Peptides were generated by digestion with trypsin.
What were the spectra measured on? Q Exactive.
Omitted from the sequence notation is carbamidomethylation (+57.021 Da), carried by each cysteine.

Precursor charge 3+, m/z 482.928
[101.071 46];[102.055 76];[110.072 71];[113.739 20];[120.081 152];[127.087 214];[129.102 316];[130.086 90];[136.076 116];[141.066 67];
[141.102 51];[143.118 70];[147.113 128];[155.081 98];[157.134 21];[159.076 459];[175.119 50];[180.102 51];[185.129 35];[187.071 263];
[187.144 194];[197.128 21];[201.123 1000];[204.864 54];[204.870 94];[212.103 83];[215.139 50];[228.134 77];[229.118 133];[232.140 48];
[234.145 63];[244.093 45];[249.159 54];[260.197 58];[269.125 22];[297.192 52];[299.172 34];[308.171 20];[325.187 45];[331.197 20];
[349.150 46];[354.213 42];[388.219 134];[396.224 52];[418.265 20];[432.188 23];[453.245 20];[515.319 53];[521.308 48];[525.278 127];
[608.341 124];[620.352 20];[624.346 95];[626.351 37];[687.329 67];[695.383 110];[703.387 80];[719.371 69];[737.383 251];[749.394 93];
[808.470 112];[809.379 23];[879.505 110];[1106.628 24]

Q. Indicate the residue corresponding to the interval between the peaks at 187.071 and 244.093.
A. The gap amounts to 57.022; the matching residue is glycine (G) at residue mass 57.021.

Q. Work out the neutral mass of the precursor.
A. M = (m/z − 1.00728) × 3 = 1445.762 Da.

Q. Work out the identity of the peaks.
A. 147.113 [y(1) +K] | 234.145 [y(2) +S] | 331.197 [y(3) +P] | 388.219 [y(4) +G] | 525.278 [y(5) +H] | 624.346 [y(6) +V] | 695.383 [y(7) +A] | 808.470 [y(8) +L] | 879.505 [y(9) +A] | 1106.628 [y(12) +GGL] | 187.071 [b(2) +DA] | 244.093 [b(3) +G] | 129.102 [y(1)-18] | 130.086 [y(1)-17] | 396.224 [y(8)-17(2+)] | 159.076 [a(2)] | 212.103 [internal GPG] | 228.134 [internal GGL] | 269.125 [internal GPGG] | 299.172 [internal GGLA] | 308.171 [internal AVH] | 325.187 [internal PGGL] | 110.072 [Imm-H]

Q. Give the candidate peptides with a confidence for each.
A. DAGPGGLALAVHGPSK
Certainty: 0.99

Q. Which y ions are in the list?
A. y1, y2, y3, y4, y5, y6, y7, y8, y9 and y12.

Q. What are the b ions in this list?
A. b2 and b3.